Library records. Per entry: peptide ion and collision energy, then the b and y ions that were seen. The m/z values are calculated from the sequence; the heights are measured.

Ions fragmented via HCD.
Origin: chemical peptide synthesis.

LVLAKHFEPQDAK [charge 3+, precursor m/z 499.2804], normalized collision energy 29
m/z=147.113 ab=14.6 annotation=y1+
m/z=213.160 ab=26.1 annotation=b2+
m/z=218.150 ab=21.9 annotation=y2+
m/z=231.121 ab=1.2 annotation=y4++
m/z=326.244 ab=2.3 annotation=b3+
m/z=333.177 ab=2.0 annotation=y3+
m/z=461.235 ab=4.4 annotation=y4+
m/z=469.777 ab=3.0 annotation=b8++
m/z=486.233 ab=9.9 annotation=y8++
m/z=550.280 ab=10.8 annotation=y9++
m/z=558.288 ab=22.0 annotation=y5+
m/z=585.799 ab=16.2 annotation=y10++
m/z=639.846 ab=8.1 annotation=b11++
m/z=642.341 ab=100.0 annotation=y11++
m/z=687.331 ab=4.7 annotation=y6+
m/z=691.875 ab=23.7 annotation=y12++
m/z=834.399 ab=8.1 annotation=y7+
m/z=971.458 ab=6.9 annotation=y8+

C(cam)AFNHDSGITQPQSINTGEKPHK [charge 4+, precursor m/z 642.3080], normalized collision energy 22
m/z=232.075 ab=2.5 annotation=b2+
m/z=373.140 ab=2.9 annotation=b6++
m/z=416.656 ab=3.4 annotation=b7++
m/z=445.167 ab=2.7 annotation=b8++
m/z=445.905 ab=29.2 annotation=y12+++
m/z=488.592 ab=3.2 annotation=y13+++
m/z=501.709 ab=8.9 annotation=b9++
m/z=522.274 ab=11.6 annotation=y14+++
m/z=552.232 ab=10.0 annotation=b10++
m/z=607.987 ab=3.0 annotation=y17+++
m/z=616.262 ab=16.9 annotation=b11++
m/z=619.828 ab=3.2 annotation=y11++
m/z=668.354 ab=100.0 annotation=y12++
m/z=732.384 ab=10.1 annotation=y13++
m/z=779.052 ab=7.0 annotation=y21+++
m/z=782.908 ab=11.1 annotation=y14++
m/z=802.731 ab=3.2 annotation=y22+++
m/z=889.326 ab=7.3 annotation=b8+
m/z=911.476 ab=5.1 annotation=y17++
m/z=1002.410 ab=16.3 annotation=b9+
m/z=1231.516 ab=5.1 annotation=b11+

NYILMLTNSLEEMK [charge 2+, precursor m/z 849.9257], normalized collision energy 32
m/z=147.113 ab=12.4 annotation=y1+
m/z=278.114 ab=98.4 annotation=b2+
m/z=278.153 ab=8.1 annotation=y2+
m/z=391.198 ab=100.0 annotation=b3+
m/z=407.196 ab=12.4 annotation=y3+
m/z=504.282 ab=17.2 annotation=b4+
m/z=536.238 ab=12.2 annotation=y4+
m/z=635.322 ab=8.6 annotation=b5+
m/z=649.323 ab=7.4 annotation=y5+
m/z=736.355 ab=17.8 annotation=y6+
m/z=850.398 ab=38.7 annotation=y7+
m/z=951.445 ab=51.5 annotation=y8+
m/z=1064.529 ab=50.0 annotation=y9+
m/z=1195.570 ab=59.5 annotation=y10+
m/z=1308.654 ab=66.9 annotation=y11+
m/z=1421.738 ab=16.3 annotation=y12+

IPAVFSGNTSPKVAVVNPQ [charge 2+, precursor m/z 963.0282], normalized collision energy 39
m/z=147.076 ab=31.4 annotation=y1+
m/z=211.144 ab=25.6 annotation=b2+
m/z=244.129 ab=100.0 annotation=y2+
m/z=282.181 ab=38.2 annotation=b3+
m/z=358.172 ab=6.0 annotation=y3+
m/z=381.250 ab=14.3 annotation=b4+
m/z=457.241 ab=1.2 annotation=y4+
m/z=528.318 ab=4.1 annotation=b5+
m/z=615.350 ab=2.3 annotation=b6+
m/z=649.859 ab=1.3 annotation=b13++
m/z=672.372 ab=1.3 annotation=b7+
m/z=685.377 ab=0.9 annotation=b14++
m/z=786.414 ab=2.9 annotation=b8+
m/z=887.462 ab=2.5 annotation=b9+
m/z=974.494 ab=5.4 annotation=b10+
m/z=1071.547 ab=1.1 annotation=b11+
m/z=1199.642 ab=1.5 annotation=b12+
m/z=1298.710 ab=2.2 annotation=b13+
m/z=1369.747 ab=3.1 annotation=b14+

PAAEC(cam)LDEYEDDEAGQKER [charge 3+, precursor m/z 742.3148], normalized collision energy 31
m/z=169.097 ab=50.6 annotation=b2+
m/z=175.119 ab=18.2 annotation=y1+
m/z=240.134 ab=28.2 annotation=b3+
m/z=304.162 ab=8.3 annotation=y2+
m/z=309.172 ab=3.4 annotation=y5++
m/z=344.690 ab=9.8 annotation=y6++
m/z=369.177 ab=18.3 annotation=b4+
m/z=409.212 ab=7.8 annotation=y7++
m/z=432.257 ab=9.1 annotation=y3+
m/z=466.725 ab=6.9 annotation=y8++
m/z=524.239 ab=7.7 annotation=y9++
m/z=529.208 ab=9.0 annotation=b5+
m/z=560.315 ab=3.3 annotation=y4+
m/z=588.760 ab=4.5 annotation=y10++
m/z=617.337 ab=32.9 annotation=y5+
m/z=642.292 ab=8.4 annotation=b6+
m/z=670.292 ab=8.2 annotation=y11++
m/z=688.374 ab=22.5 annotation=y6+
m/z=757.319 ab=15.7 annotation=b7+
m/z=792.326 ab=7.4 annotation=y13++
m/z=817.416 ab=16.3 annotation=y7+
m/z=848.868 ab=5.2 annotation=y14++
m/z=886.361 ab=17.3 annotation=b8+
m/z=928.884 ab=11.5 annotation=y15++
m/z=932.443 ab=17.6 annotation=y8+
m/z=993.405 ab=5.6 annotation=y16++
m/z=1047.470 ab=21.4 annotation=y9+
m/z=1064.442 ab=100.0 annotation=y18++
m/z=1176.513 ab=17.0 annotation=y10+
m/z=1339.576 ab=6.2 annotation=y11+
m/z=1468.619 ab=4.1 annotation=y12+

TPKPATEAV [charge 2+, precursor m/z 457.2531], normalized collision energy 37
m/z=118.086 ab=100.0 annotation=y1+
m/z=189.123 ab=56.8 annotation=y2+
m/z=199.108 ab=16.7 annotation=b2+
m/z=248.150 ab=1.9 annotation=b5++
m/z=298.674 ab=5.1 annotation=b6++
m/z=327.203 ab=27.7 annotation=b3+
m/z=419.214 ab=0.8 annotation=y4+
m/z=424.255 ab=3.8 annotation=b4+
m/z=495.293 ab=17.4 annotation=b5+
m/z=587.304 ab=4.0 annotation=y6+
m/z=596.340 ab=33.2 annotation=b6+
m/z=715.398 ab=3.3 annotation=y7+
m/z=725.383 ab=54.0 annotation=b7+
m/z=796.420 ab=15.5 annotation=b8+
m/z=812.451 ab=1.0 annotation=y8+

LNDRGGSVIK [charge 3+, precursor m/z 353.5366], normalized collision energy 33
m/z=147.113 ab=100.0 annotation=y1+
m/z=228.134 ab=2.4 annotation=b2+
m/z=260.197 ab=31.0 annotation=y2+
m/z=358.724 ab=7.3 annotation=y7++
m/z=416.238 ab=10.7 annotation=y8++
m/z=446.297 ab=1.8 annotation=y4+
m/z=560.340 ab=5.2 annotation=y6+
m/z=700.337 ab=8.3 annotation=b7+
m/z=799.406 ab=29.5 annotation=b8+

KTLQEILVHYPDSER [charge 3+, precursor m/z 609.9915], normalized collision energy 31
m/z=175.119 ab=8.6 annotation=y1+
m/z=230.150 ab=3.7 annotation=b2+
m/z=302.140 ab=5.4 annotation=y5++
m/z=304.162 ab=0.7 annotation=y2+
m/z=343.234 ab=1.0 annotation=b3+
m/z=357.213 ab=0.8 annotation=b6++
m/z=383.672 ab=4.1 annotation=y6++
m/z=391.194 ab=20.8 annotation=y3+
m/z=413.755 ab=1.2 annotation=b7++
m/z=452.201 ab=19.0 annotation=y7++
m/z=463.289 ab=0.6 annotation=b8++
m/z=471.293 ab=0.8 annotation=b4+
m/z=501.736 ab=3.5 annotation=y8++
m/z=506.221 ab=3.6 annotation=y4+
m/z=531.819 ab=33.4 annotation=b9++
m/z=558.278 ab=3.7 annotation=y9++
m/z=600.335 ab=5.5 annotation=b5+
m/z=603.273 ab=100.0 annotation=y5+
m/z=613.351 ab=9.6 annotation=b10++
m/z=614.820 ab=5.1 annotation=y10++
m/z=679.341 ab=5.1 annotation=y11++
m/z=713.419 ab=8.0 annotation=b6+
m/z=719.390 ab=1.8 annotation=b12++
m/z=743.370 ab=7.0 annotation=y12++
m/z=766.337 ab=38.2 annotation=y6+
m/z=799.912 ab=14.2 annotation=y13++
m/z=826.503 ab=11.7 annotation=b7+
m/z=850.436 ab=16.5 annotation=y14++
m/z=903.396 ab=24.0 annotation=y7+
m/z=925.572 ab=28.6 annotation=b8+
m/z=1002.464 ab=7.7 annotation=y8+
m/z=1062.631 ab=3.2 annotation=b9+
m/z=1115.548 ab=6.1 annotation=y9+
m/z=1225.694 ab=0.7 annotation=b10+
m/z=1228.632 ab=1.4 annotation=y10+
m/z=1357.675 ab=1.7 annotation=y11+

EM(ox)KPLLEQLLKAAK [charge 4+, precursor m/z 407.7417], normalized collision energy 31
m/z=147.113 ab=76.4 annotation=y1+
m/z=218.150 ab=35.3 annotation=y2+
m/z=265.687 ab=6.9 annotation=y5++
m/z=289.187 ab=82.3 annotation=y3+
m/z=308.162 ab=3.9 annotation=b5++
m/z=322.229 ab=19.2 annotation=y6++
m/z=338.550 ab=3.6 annotation=y9+++
m/z=386.258 ab=24.8 annotation=y7++
m/z=408.596 ab=10.9 annotation=y11+++
m/z=417.282 ab=87.1 annotation=y4+
m/z=450.779 ab=60.9 annotation=y8++
m/z=451.294 ab=42.9 annotation=y12+++
m/z=493.255 ab=3.8 annotation=b8++
m/z=507.321 ab=100.0 annotation=y9++
m/z=530.366 ab=93.5 annotation=y5+
m/z=563.863 ab=14.7 annotation=y10++
m/z=612.390 ab=25.4 annotation=y11++
m/z=643.450 ab=89.6 annotation=y6+
m/z=771.509 ab=41.7 annotation=y7+
m/z=900.551 ab=26.7 annotation=y8+
m/z=985.502 ab=4.7 annotation=b8+
m/z=1013.635 ab=6.4 annotation=y9+

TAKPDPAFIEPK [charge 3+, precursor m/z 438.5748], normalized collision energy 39
m/z=147.113 ab=28.1 annotation=y1+
m/z=173.092 ab=7.9 annotation=b2+
m/z=187.108 ab=2.8 annotation=y3++
m/z=244.166 ab=100.0 annotation=y2+
m/z=257.137 ab=9.0 annotation=b5++
m/z=301.187 ab=5.4 annotation=b3+
m/z=305.663 ab=7.6 annotation=b6++
m/z=341.182 ab=8.8 annotation=b7++
m/z=373.208 ab=4.9 annotation=y3+
m/z=398.240 ab=5.5 annotation=b4+
m/z=401.229 ab=1.6 annotation=y7++
m/z=486.292 ab=10.2 annotation=y4+
m/z=513.267 ab=45.7 annotation=b5+
m/z=584.306 ab=2.1 annotation=b11++
m/z=610.320 ab=6.5 annotation=b6+
m/z=633.361 ab=14.8 annotation=y5+
m/z=681.357 ab=6.9 annotation=b7+
m/z=704.398 ab=3.7 annotation=y6+
m/z=801.451 ab=3.8 annotation=y7+

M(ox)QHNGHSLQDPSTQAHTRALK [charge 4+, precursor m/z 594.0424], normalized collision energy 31
m/z=147.113 ab=14.6 annotation=y1+
m/z=260.197 ab=2.5 annotation=y2+
m/z=276.101 ab=6.9 annotation=b2+
m/z=331.234 ab=3.5 annotation=y3+
m/z=361.145 ab=17.5 annotation=b6++
m/z=363.224 ab=7.2 annotation=y6++
m/z=398.743 ab=5.8 annotation=y7++
m/z=403.895 ab=3.1 annotation=y11+++
m/z=404.661 ab=25.0 annotation=b7++
m/z=413.160 ab=4.6 annotation=b3+
m/z=461.203 ab=8.2 annotation=b8++
m/z=487.335 ab=3.4 annotation=y4+
m/z=513.296 ab=4.0 annotation=y9++
m/z=525.233 ab=6.3 annotation=b9++
m/z=556.812 ab=6.7 annotation=y10++
m/z=582.746 ab=29.5 annotation=b10++
m/z=588.383 ab=16.1 annotation=y5+
m/z=605.339 ab=100.0 annotation=y11++
m/z=616.322 ab=3.7 annotation=y17+++
m/z=654.336 ab=12.1 annotation=y18+++
m/z=662.852 ab=20.0 annotation=y12++
m/z=674.789 ab=4.5 annotation=b12++
m/z=700.023 ab=17.3 annotation=y19+++
m/z=721.283 ab=8.0 annotation=b6+
m/z=725.442 ab=21.4 annotation=y6+
m/z=726.881 ab=18.2 annotation=y13++
m/z=783.423 ab=12.5 annotation=y14++
m/z=796.479 ab=17.1 annotation=y7+
m/z=808.315 ab=3.4 annotation=b7+
m/z=826.939 ab=7.2 annotation=y15++
m/z=921.400 ab=4.8 annotation=b8+
m/z=924.537 ab=5.4 annotation=y8+
m/z=1164.485 ab=3.8 annotation=b10+

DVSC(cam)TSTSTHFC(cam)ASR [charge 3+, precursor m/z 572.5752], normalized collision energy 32
m/z=175.119 ab=25.0 annotation=y1+
m/z=215.103 ab=37.4 annotation=b2+
m/z=302.135 ab=14.0 annotation=b3+
m/z=483.217 ab=14.2 annotation=y8++
m/z=493.219 ab=28.3 annotation=y4+
m/z=533.740 ab=27.3 annotation=y9++
m/z=577.256 ab=49.1 annotation=y10++
m/z=627.780 ab=76.3 annotation=y11++
m/z=640.287 ab=45.9 annotation=y5+
m/z=707.796 ab=29.7 annotation=y12++
m/z=751.312 ab=100.0 annotation=y13++
m/z=777.346 ab=25.4 annotation=y6+
m/z=878.394 ab=13.5 annotation=y7+
m/z=965.426 ab=26.5 annotation=y8+
m/z=1066.474 ab=15.2 annotation=y9+
m/z=1153.505 ab=24.1 annotation=y10+
m/z=1254.553 ab=20.6 annotation=y11+

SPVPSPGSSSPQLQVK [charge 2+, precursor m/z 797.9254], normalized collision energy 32
m/z=147.113 ab=7.5 annotation=y1+
m/z=185.092 ab=48.7 annotation=b2+
m/z=246.181 ab=7.5 annotation=y2+
m/z=284.160 ab=24.8 annotation=b3+
m/z=374.240 ab=3.8 annotation=y3+
m/z=381.213 ab=5.2 annotation=b4+
m/z=468.245 ab=4.5 annotation=b5+
m/z=487.324 ab=2.5 annotation=y4+
m/z=564.306 ab=100.0 annotation=y11++
m/z=607.822 ab=13.2 annotation=y12++
m/z=656.349 ab=44.6 annotation=y13++
m/z=705.883 ab=3.9 annotation=y14++
m/z=712.435 ab=23.7 annotation=y6+
m/z=799.467 ab=8.6 annotation=y7+
m/z=883.416 ab=4.2 annotation=b10+
m/z=886.499 ab=8.5 annotation=y8+
m/z=973.531 ab=8.7 annotation=y9+
m/z=1030.553 ab=15.0 annotation=y10+
m/z=1108.527 ab=3.4 annotation=b12+
m/z=1127.605 ab=54.3 annotation=y11+
m/z=1214.638 ab=13.0 annotation=y12+
m/z=1311.690 ab=65.9 annotation=y13+
m/z=1410.759 ab=6.5 annotation=y14+